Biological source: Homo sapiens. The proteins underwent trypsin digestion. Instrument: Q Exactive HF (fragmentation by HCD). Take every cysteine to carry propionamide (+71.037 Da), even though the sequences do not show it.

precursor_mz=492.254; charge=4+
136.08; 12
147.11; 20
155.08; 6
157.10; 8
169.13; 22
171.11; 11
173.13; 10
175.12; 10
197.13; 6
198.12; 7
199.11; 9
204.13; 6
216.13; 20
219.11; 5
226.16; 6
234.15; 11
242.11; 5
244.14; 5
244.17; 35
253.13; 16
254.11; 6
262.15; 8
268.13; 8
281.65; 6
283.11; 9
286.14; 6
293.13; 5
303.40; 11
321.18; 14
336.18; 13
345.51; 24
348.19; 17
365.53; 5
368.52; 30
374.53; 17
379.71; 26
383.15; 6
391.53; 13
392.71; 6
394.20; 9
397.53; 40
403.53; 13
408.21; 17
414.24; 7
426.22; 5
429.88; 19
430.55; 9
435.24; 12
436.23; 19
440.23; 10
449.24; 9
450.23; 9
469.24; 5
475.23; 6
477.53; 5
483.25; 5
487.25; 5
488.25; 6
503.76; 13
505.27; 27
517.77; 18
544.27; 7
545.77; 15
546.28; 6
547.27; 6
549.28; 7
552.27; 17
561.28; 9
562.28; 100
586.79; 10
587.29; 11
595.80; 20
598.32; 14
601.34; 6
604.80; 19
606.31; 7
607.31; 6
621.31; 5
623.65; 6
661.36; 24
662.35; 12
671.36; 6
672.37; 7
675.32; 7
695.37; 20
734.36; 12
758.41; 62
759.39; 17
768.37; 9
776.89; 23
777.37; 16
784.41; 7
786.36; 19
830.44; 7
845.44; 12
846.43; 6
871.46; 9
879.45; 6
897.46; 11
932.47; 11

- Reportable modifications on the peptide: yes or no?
  Negative.

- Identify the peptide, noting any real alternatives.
  - PTSKPEGSLHSSPVGPSSSK [99%]

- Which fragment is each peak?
  562.28 [y6], 758.41 [y8], 505.27 [y5], 379.71 [y8^2], 345.51 [b10^3], 661.36 [y7], 776.89 [y16^2], 169.13 [PV-28 internal], 147.11 [y1], 595.80 [b12-18^2], 216.13 [y2-18], 604.80 [b12^2], 517.77 [b10^2], 408.21 [y4], 374.53 [b11^3], 552.27 [b11-18^2], 253.13 [y5^2], 321.18 [y3], 403.53 [b12^3], 845.44 [y9], 932.47 [y10], 171.11 [a2], 897.46 [b9], 234.15 [y2], 440.23 [b9-18^2], 561.28 [b11^2], 199.11 [b2], 449.24 [b9^2], 768.37 [y16-17^2], 268.13 [b3-18], 157.10 [VG internal], 544.27 [y6-18], 549.28 [b17^3], 414.24 [b4], 197.13 [PV internal], 155.08 [GP internal], 286.14 [b3], 281.65 [y6^2], 607.31 [b19^3], 226.16 [KP internal], 623.65 [y19^3], 879.45 [b9-18], 487.25 [y5-18], 242.11 [GPS internal]

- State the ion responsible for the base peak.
  The ion y6 accounts for m/z 562.28: the last 6 residues (GPSSSK), charge 1+.

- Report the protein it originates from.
  Zinc finger CCCH domain-containing protein 4 (ZC3H4, Q9UPT8), residues 897 to 916.